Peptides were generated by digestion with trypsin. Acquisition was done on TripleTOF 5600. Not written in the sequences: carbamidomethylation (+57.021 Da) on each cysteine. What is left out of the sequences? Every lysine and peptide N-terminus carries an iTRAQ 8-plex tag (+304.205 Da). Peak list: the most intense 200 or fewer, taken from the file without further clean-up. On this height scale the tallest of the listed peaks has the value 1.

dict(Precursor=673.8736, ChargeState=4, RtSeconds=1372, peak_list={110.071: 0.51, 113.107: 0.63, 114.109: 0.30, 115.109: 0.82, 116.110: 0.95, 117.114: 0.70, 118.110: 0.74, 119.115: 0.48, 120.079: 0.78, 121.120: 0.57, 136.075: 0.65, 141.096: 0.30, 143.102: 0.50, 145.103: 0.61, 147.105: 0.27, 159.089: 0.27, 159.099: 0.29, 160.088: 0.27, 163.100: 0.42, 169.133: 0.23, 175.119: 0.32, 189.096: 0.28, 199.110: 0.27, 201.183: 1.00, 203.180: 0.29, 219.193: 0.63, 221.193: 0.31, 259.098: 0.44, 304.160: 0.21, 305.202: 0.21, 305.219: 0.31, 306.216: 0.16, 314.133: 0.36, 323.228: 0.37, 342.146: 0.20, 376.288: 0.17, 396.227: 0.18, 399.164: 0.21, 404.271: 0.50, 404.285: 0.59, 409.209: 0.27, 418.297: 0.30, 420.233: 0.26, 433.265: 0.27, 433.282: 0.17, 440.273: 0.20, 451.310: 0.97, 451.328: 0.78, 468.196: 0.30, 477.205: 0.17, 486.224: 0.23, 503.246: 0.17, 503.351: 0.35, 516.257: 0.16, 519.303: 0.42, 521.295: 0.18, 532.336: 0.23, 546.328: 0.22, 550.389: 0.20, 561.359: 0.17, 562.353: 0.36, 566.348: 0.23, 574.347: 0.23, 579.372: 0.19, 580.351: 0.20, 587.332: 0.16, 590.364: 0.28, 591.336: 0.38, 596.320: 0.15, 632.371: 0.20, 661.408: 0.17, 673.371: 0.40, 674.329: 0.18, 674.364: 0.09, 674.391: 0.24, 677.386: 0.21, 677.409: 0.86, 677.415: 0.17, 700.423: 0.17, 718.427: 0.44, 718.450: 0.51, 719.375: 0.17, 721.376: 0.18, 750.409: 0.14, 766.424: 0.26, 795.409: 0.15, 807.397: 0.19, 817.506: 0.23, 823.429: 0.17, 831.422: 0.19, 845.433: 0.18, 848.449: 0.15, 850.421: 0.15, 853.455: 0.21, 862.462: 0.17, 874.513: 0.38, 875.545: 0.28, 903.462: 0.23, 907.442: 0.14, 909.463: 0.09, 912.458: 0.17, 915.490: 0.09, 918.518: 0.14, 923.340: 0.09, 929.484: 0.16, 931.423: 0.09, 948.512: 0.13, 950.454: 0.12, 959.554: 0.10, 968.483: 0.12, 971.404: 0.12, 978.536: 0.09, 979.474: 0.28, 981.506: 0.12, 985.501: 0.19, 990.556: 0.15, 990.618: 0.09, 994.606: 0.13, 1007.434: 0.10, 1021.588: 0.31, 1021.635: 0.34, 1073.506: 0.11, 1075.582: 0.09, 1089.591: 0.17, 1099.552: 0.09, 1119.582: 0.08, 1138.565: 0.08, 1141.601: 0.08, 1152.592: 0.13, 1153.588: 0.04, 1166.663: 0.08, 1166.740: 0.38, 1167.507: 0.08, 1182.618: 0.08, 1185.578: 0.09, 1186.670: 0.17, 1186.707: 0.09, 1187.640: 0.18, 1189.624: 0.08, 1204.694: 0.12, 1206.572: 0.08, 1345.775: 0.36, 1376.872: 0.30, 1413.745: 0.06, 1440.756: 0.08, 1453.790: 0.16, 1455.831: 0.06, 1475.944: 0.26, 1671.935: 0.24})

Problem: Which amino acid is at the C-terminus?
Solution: The residue is lysine (K).

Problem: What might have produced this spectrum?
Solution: VVSQVGFPESATPVAQNPEK
Assignment confidence: high
Other possibilities: n/a

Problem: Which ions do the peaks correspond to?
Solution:
113.107  reporter ion
114.109  reporter ion
115.109  reporter ion
116.110  reporter ion
117.114  reporter ion
118.110  reporter ion
119.115  reporter ion
121.120  reporter ion
376.288  a(1)
396.227  y(4)(2+)
404.285  b(1)
451.310  y(1)
503.351  b(2)
562.353  y(2)-18
580.351  y(2)
677.415  y(3)
700.423  b(4)-18
718.450  b(4)
817.506  b(5)
874.513  b(6)
929.484  y(15)-18(2+)
990.556  y(6)
1021.588  b(7)
1186.670  y(8)

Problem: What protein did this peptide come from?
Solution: Nudix hydrolase domain-containing protein (Ahy_A03g011473, A0A445DQU1), residues 76 to 95 (other genes whose proteins hold it: 1).

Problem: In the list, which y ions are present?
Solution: y1, y2, y3, y4, y6 and y8.

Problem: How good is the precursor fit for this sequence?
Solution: Since the calculated m/z is 673.8746, the error works out to -1.5 ppm.